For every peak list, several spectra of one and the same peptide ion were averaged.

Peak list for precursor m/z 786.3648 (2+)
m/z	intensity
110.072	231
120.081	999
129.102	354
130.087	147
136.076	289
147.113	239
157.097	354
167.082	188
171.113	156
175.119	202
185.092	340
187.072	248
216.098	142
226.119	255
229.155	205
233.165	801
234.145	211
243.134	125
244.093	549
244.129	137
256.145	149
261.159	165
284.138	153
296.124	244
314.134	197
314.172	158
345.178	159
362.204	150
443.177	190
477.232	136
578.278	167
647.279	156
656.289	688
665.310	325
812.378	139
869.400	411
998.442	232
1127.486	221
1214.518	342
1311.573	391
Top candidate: FIPSEEGFSTDQSK
Match confidence: confident, 99%
Modified residues: none
Monoisotopic mass: 1570.7151 Da
Backbone bonds with an ion: 12 of 13
Assignments: 120.08: immonium F; 233.17: a2; 656.29: y12^2+; 244.09: internal DQ; 869.40: y8; 1311.57: y12; 129.10: y1-H2O; 157.10: internal PS-CO; 1214.52: y11; 185.09: internal PS; 665.31: y6; 187.07: internal EG; 296.12: internal PSE-H2O; 147.11: y1; 998.44: y9; 1127.49: y10; 234.15: y2; 314.13: internal PSE; 443.18: internal PSEE; 167.08: internal PS-H2O; 578.28: y5; 261.16: b2; 345.18: y3-NH3; 362.20: y3; 130.09: y1-NH3; 216.10: internal QS; 812.38: y7; 477.23: y4

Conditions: Sample organism: Escherichia coli. Fragmentation was carried out by HCD.